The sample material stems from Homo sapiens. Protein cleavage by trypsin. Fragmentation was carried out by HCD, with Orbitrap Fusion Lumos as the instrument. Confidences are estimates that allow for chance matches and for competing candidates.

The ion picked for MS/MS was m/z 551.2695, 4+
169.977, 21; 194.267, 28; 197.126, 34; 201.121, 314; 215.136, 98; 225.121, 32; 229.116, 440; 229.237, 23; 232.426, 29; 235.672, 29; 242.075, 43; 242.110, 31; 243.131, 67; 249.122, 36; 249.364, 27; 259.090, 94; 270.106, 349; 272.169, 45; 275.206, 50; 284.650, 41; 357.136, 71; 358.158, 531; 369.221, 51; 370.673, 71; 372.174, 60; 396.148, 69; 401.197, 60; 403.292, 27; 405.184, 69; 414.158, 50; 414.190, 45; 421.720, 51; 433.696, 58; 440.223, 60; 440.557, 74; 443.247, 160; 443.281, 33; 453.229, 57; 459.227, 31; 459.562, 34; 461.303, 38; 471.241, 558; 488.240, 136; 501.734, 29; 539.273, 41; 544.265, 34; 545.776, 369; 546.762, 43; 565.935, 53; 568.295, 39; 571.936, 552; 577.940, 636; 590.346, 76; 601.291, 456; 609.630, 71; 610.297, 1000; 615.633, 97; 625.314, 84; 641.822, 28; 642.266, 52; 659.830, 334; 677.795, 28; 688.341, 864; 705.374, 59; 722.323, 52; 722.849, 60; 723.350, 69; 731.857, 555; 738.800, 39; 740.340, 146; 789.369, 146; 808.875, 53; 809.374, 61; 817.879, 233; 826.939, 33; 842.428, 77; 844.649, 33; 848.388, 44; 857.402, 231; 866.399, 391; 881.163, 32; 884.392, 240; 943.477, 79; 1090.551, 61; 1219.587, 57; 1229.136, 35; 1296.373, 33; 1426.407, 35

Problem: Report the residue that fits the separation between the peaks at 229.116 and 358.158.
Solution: The distance between the peaks is 129.042, which fits the residue mass of glutamate (E), 129.043.

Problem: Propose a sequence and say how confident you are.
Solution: VEELPGDSGVEFTHDESVKK [99%]

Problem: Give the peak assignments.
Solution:
201.12,a2
215.14,int EL-CO
225.12,int EL-H2O
229.12,b2
243.13,int EL
249.12,int FT
259.09,int EE
270.11,int PGD
275.21,y2
357.14,int PGDS
358.16,b3
372.17,int EEL
414.16,int PGDSG
421.72,y7++
440.22,y11+++
440.56,y11+++ iso1
443.25,a4
453.23,b4-H2O
459.23,y12+++
459.56,y12+++ iso1
461.30,y4
471.24,b4
488.24,y13+++
545.78,y9++
546.76,precursor-H2O++++
568.30,b5
577.94,y16+++
590.35,y5
601.29,y10-H2O++
610.30,y10++
615.63,y17+++
625.31,b6
659.83,y11++
688.34,y12++
705.37,y6
722.32,b7-H2O
722.85,y13-H2O++
723.35,y13-NH3++
731.86,y13++
740.34,b7
789.37,y14++
808.88,y15-H2O++
809.37,y15-H2O++ iso1
817.88,y15++
842.43,y7
857.40,y16-H2O++
866.40,y16++
884.39,b9
943.48,y8
1090.55,y9
1219.59,y10

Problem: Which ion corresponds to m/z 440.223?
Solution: Peak m/z 440.223 -> y11+++: the last 11 residues (VEFTHDESVKK), charge 3+.

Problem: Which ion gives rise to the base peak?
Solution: At m/z 610.297: y10++, corresponding to the last 10 residues (EFTHDESVKK), charge 2+.

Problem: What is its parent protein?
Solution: F-box only protein 2 (FBXO2, Q9UK22), residues 148 to 167.